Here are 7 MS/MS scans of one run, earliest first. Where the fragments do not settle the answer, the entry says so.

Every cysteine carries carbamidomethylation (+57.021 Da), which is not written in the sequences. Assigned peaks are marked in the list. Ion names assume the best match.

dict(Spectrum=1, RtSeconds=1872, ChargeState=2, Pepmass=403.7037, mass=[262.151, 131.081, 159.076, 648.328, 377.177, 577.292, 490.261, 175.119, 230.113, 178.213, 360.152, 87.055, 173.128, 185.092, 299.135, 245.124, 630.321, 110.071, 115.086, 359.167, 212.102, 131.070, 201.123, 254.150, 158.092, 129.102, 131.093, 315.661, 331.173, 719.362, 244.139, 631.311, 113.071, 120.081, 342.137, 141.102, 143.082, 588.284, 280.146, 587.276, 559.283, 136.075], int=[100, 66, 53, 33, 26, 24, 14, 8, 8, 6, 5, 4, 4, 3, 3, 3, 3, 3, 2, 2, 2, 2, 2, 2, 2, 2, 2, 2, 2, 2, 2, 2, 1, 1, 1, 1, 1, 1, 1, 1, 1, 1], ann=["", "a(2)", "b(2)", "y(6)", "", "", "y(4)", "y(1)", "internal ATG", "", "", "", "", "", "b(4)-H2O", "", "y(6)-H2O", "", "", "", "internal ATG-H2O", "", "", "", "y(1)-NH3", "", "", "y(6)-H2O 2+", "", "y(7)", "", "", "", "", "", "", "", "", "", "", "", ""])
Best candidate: SATGSEVR - likely, 70%
Precursor neutral mass: 805.393 Da

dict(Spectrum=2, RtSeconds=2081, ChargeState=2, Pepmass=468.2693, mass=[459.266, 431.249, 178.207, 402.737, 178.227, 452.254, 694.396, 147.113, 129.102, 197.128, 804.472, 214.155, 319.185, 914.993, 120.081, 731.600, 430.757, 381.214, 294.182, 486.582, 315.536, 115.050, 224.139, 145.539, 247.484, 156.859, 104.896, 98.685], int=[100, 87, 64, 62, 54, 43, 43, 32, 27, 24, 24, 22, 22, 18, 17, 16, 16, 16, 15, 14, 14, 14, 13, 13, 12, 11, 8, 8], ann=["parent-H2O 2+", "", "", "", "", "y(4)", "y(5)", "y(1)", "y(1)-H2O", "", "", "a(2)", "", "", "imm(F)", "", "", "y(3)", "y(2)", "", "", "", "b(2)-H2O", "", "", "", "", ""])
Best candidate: QIK(+114.04)ASFK - probable, 95%
Chemical formula: C42H70N12O12; Error: +0.5 ppm; Precursor neutral mass: 934.524 Da

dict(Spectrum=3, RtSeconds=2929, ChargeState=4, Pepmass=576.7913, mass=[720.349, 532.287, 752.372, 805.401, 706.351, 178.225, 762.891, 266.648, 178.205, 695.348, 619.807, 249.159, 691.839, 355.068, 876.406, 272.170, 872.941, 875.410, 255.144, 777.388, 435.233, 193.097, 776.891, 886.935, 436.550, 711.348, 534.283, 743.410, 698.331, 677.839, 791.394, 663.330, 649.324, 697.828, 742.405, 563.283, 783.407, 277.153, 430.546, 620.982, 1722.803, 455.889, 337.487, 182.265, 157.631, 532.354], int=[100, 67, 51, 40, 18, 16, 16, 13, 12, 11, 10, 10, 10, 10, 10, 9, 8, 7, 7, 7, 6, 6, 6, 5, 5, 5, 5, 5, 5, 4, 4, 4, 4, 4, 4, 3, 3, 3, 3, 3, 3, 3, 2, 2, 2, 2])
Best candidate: unknown
Precursor neutral mass: 2303.136 Da

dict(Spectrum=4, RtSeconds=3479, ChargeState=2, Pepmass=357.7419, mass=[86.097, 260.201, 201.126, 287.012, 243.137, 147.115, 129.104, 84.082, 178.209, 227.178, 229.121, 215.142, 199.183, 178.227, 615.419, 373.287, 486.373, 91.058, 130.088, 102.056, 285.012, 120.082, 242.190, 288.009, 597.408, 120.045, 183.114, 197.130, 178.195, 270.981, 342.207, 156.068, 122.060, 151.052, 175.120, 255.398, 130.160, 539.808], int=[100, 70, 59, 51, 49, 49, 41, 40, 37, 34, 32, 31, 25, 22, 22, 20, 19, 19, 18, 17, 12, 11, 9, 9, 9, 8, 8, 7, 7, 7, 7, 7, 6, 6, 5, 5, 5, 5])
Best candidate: no reliable match
Precursor neutral mass: 713.469 Da

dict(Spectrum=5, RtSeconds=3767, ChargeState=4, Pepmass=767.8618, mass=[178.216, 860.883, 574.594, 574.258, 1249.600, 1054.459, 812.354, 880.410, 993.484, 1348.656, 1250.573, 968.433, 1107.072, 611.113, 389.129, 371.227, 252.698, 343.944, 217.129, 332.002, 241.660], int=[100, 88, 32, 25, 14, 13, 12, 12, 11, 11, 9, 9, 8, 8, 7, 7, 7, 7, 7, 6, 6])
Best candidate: unassigned
Precursor neutral mass: 3067.418 Da

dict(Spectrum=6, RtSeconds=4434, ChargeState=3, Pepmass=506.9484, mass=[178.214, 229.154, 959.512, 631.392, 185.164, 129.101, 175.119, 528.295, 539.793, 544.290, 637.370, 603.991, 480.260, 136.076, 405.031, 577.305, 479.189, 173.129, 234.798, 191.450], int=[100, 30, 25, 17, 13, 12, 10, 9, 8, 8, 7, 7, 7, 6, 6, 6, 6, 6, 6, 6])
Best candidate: unknown
Precursor neutral mass: 1517.823 Da

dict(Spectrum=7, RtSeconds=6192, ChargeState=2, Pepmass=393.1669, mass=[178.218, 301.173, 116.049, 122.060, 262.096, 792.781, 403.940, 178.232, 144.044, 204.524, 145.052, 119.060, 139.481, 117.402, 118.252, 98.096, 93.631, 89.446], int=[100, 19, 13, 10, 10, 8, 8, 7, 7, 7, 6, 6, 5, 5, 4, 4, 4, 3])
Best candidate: unidentified
Precursor neutral mass: 784.319 Da

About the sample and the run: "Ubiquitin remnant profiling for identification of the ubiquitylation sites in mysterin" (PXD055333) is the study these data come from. Material from Homo sapiens was analysed. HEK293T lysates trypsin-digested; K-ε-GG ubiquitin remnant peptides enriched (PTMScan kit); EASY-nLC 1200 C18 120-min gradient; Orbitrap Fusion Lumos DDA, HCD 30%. Experimental condition: strain: HEK293T; material: cells; genotype: mysterin RZ finger mutant (H4509A) overexpression; extract: K-ε-GG ubiquitin remnant peptide enrichment. Proteins were subjected to digestion with trypsin. Spectra were recorded on Orbitrap Fusion Lumos using HCD fragmentation.